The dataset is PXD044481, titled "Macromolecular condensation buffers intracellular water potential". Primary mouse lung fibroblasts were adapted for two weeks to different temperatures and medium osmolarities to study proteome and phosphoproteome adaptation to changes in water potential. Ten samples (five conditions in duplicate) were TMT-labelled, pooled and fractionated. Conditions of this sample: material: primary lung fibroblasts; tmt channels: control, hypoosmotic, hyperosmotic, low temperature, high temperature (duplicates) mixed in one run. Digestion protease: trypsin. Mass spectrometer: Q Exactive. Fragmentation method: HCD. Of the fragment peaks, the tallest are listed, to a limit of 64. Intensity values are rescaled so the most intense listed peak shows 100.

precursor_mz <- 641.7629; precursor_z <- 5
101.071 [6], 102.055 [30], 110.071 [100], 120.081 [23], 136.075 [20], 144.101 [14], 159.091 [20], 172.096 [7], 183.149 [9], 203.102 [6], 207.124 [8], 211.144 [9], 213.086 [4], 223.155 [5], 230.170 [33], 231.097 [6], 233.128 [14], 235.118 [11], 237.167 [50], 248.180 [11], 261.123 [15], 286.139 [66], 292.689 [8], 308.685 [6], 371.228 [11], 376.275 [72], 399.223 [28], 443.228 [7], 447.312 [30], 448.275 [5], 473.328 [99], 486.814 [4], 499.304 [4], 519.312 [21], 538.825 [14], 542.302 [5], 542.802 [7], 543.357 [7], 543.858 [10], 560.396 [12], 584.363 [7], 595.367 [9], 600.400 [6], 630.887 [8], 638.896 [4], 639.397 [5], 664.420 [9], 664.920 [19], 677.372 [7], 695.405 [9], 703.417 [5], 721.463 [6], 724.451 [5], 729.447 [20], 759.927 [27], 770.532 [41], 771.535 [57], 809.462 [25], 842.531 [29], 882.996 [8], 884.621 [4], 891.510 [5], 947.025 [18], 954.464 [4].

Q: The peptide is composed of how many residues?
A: 24 residues.

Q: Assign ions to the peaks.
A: 376.275 -> y1, 473.328 -> y2, 237.167 -> y2++, 703.417 -> y4, 448.275 -> b2, 519.312 -> b3, 729.447 -> b5, 842.531 -> b6, 538.825 -> b8++, 595.367 -> b9++, 630.887 -> b10++, 695.405 -> b11++, 759.927 -> b12++, 809.462 -> b13++, 882.996 -> b14++, 947.025 -> b15++, 677.372 -> b16+++, 584.363 -> y3-H2O, 183.149 -> internal PI-CO, 203.102 -> internal TE-CO, 207.124 -> internal PH-CO, 211.144 -> internal PI, 213.086 -> internal TE-H2O, 231.097 -> internal TE, 233.128 -> internal PY-CO, 235.118 -> internal PH, 261.123 -> internal PY, 101.071 -> immonium Q, 102.055 -> immonium E, 110.071 -> immonium H, 120.081 -> immonium F, 136.075 -> immonium Y, 230.170 -> tag ion

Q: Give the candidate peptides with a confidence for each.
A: [TMT6plex]-AFAPILPHLAEEVFQHIPYVTEPK[TMT6plex]
Conf.: firm, 99%